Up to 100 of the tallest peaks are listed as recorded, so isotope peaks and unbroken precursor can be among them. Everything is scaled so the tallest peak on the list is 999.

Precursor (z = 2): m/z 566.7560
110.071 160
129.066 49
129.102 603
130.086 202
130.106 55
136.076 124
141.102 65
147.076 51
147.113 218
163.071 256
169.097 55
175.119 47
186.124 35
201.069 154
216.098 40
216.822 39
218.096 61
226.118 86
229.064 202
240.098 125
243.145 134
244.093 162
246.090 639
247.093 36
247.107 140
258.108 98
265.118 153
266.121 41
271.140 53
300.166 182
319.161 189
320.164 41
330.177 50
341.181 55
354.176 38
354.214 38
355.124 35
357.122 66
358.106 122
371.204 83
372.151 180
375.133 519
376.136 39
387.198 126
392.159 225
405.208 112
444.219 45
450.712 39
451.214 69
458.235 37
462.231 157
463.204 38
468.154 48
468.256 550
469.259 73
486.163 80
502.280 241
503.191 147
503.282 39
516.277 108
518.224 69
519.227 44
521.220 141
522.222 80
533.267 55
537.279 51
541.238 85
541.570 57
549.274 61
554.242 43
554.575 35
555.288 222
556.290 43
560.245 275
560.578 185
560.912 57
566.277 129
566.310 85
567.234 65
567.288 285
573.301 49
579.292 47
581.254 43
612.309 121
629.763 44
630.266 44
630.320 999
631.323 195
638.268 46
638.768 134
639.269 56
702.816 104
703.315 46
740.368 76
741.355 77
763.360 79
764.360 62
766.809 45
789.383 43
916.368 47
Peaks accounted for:
163.07  y2
218.10  a2
226.12  internal PAG
229.06  b2-NH3
246.09  b2
247.09  b2 isotope
354.18  internal QPAG
357.12  b3-H2O
358.11  b3-NH3
371.20  internal AGK[+114.0429]
372.15  internal NEQ
375.13  b3
376.14  b3 isotope
387.20  y3-H2O
405.21  y3
444.22  y4-H2O
458.24  internal AGK[+114.0429]S
462.23  y4
468.26  internal PAGK[+114.0429]
469.26  internal PAGK[+114.0429] isotope
486.16  b4-NH3
503.19  b4
533.27  y5
555.29  internal PAGK[+114.0429]S
556.29  internal PAGK[+114.0429]S isotope
612.31  y6-H2O
630.32  y6
631.32  y6 isotope
740.37  y7-H2O
741.36  y7-NH3
Likeliest peptide: MNEQPAGK[+114.0429]SG
Assignment confidence: near certain, 99%
Also possible: none
Modified residues: a diglycine remnant of ubiquitin on K8
Formula: C44H73N15O18S
Calculated mass: 1131.4979 Da
Mass error: -0.4 ppm
Matched intensity: 44%
Cleavages seen: 7 of 9
Source protein: 40S ribosomal protein S30 (A0A0F7SP60)
Location: 57-66

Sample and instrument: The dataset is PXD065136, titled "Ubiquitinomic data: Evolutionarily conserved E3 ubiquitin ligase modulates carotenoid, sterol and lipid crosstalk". Source species: Phaffia rhodozyma. Proteolysis: trypsin. How were the spectra acquired? On Q Exactive HF-X, using HCD.